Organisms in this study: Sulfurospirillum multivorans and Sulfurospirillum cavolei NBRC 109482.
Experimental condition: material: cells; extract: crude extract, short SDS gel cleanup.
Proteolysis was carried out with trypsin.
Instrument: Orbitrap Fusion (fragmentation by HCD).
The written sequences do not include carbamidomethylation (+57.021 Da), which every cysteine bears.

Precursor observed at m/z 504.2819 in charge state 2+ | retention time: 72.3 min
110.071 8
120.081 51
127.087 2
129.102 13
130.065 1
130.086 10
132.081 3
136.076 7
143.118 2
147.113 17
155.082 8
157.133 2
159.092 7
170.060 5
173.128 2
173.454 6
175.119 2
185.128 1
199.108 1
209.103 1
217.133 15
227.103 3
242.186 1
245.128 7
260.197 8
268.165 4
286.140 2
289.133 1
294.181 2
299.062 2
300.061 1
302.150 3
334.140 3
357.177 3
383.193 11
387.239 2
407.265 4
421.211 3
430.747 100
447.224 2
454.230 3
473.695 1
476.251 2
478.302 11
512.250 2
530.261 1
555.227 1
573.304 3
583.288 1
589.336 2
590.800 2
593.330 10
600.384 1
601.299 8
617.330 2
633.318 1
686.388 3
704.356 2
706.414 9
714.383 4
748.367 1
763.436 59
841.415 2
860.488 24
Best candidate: FPGLDAFLK
Probability correct: 0.99
Modified residues: none; Chemical formula: C50H74N10O12; Monoisotopic mass: 1006.5488 Da; Mass error: +0.5 ppm; Bond coverage: 8 of 8; Protein's organism: Sulfurospirillum multivorans; Observed mass: 1006.549 Da; Residues whose order the peaks leave open: none
Fragment annotation: y1 (147.113), y2 (260.197), y3 (407.265), y4 (478.302), y5 (593.330), y6 (706.414), y7 (763.436), y8 (860.488), y8^2 (430.747), b2 (245.128), b3 (302.150), b5 (530.261), b6 (601.299), b7 (748.367), y1-H2O (129.102), y1-NH3 (130.086), y2-H2O (242.186), b5-H2O (512.250), b6-H2O (583.288), a2 (217.133), a6 (573.304), PG-CO internal (127.087), PG internal (155.082), PGL internal (268.165), GLD internal (286.140), DAF internal (334.140), GLDA internal (357.177), PGLD internal (383.193), LDAF internal (447.224), PGLDA internal (454.230), Imm-F (120.081)